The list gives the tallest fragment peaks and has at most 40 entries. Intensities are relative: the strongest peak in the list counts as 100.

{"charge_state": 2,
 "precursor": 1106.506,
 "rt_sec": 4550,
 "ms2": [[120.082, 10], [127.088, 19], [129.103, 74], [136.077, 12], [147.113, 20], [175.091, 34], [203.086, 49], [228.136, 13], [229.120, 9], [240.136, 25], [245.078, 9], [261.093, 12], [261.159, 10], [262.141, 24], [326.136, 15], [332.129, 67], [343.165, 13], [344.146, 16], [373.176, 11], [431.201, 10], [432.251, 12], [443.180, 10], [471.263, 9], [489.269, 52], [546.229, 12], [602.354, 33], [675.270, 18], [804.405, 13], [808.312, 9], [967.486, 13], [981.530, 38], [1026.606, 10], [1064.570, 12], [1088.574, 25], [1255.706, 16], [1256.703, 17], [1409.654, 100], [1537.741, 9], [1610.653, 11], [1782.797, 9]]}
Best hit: AMEVDEKPTEDYSDIGGLDK [almost certain, 99%]
Modified residues: none | Molecular formula: C93H146N22O38S | Theoretical neutral mass: 2210.9889 Da | Share of listed intensity explained: 77% | Backbone bonds with an ion: 13 of 19 | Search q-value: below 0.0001 | Protein: 26S proteasome regulatory subunit 6A (RPT5, A0A1D8PMQ4) | Protein's organism: Candida albicans | Measured neutral mass: 2210.997 Da
Identified fragments: 1409.654 y13+, 129.103 y1-H2O+, 332.129 b3+, 489.269 y5+, 203.086 b2+, 175.091 a2+, 602.354 y6+, 262.141 y2+, 147.113 y1+, 675.270 b6+, 344.146 internal EVD, 326.136 internal EVD-H2O, 343.165 internal DIGG, 228.136 internal IGG, 804.405 y8+, 967.486 y9+, 136.077 imm(Y), 432.251 y4+, 546.229 b5+, 261.093 internal ME, 373.176 internal DEK, 1610.653 b14+, 443.180 internal PTED, 431.201 b4+, 245.078 internal DE, 229.120 internal EV, 1537.741 y14+, 471.263 y5-H2O+

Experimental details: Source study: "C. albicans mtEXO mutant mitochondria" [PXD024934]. Species sampled: Candida albicans. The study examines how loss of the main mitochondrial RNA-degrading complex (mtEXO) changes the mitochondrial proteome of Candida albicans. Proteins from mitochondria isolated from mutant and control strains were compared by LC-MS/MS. Conditions of this sample: material: isolated mitochondria; extract: FASP trypsin digest. Proteins were cut into peptides with trypsin. Instrument used: LTQ Orbitrap Elite. Fragmentation used: HCD.